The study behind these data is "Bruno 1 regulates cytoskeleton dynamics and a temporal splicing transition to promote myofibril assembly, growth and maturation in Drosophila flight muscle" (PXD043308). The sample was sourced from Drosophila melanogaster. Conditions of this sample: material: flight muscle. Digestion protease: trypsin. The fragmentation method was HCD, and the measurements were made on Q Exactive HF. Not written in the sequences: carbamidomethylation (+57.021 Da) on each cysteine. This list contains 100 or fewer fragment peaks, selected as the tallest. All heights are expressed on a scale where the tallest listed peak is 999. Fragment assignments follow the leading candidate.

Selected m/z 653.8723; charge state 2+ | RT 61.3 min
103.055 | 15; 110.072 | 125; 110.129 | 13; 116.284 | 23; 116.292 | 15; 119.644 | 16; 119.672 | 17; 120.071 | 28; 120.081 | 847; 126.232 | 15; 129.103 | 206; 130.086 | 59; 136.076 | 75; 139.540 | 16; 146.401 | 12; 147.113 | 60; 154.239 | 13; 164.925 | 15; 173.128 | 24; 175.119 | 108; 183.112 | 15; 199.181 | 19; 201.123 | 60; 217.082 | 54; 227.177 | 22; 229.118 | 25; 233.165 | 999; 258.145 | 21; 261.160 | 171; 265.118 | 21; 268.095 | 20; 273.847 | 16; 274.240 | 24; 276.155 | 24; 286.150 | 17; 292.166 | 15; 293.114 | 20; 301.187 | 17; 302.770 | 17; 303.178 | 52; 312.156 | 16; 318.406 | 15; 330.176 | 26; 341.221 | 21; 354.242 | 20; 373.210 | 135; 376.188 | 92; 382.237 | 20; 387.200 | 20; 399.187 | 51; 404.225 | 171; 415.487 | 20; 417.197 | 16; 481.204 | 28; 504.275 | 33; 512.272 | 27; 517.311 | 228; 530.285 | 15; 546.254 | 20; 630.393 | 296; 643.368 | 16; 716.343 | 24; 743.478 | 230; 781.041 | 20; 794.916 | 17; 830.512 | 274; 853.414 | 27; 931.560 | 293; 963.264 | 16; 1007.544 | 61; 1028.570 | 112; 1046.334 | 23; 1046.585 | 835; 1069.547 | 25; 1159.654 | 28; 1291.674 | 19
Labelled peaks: {"233.165": "a2", "120.081": "immonium F", "1046.585": "y9", "630.393": "y5", "931.560": "y8", "830.512": "y7", "743.478": "y6", "517.311": "y4", "261.160": "b2", "404.225": "y3", "1028.570": "y9-H2O", "175.119": "y1", "376.188": "b3", "201.123": "int(SL)", "217.082": "int(DT)", "303.178": "y2", "229.118": "int(ID)", "173.128": "int(SL-CO)", "227.177": "int(LL)", "546.254": "b5-H2O", "387.200": "y3-NH3", "199.181": "int(LL-CO)", "286.150": "y2-NH3", "417.197": "int(IDTS)", "183.112": "int(SL-H2O)"}
What it could be:
* FIDTSLLITQR, 99%
Formula: C59H99N15O18
Calculated mass: 1305.7293 Da
Matched intensity: 76%
Backbone bonds with an ion: 9 of 10
Source protein: Mitochondrial import inner membrane translocase subunit Tim8 (Tim8, Q9Y1A3)
Position in protein: 65-75
Taxon: Drosophila melanogaster
Precursor neutral mass: 1305.730 Da
Order not fixed by the main ion series: F1-I2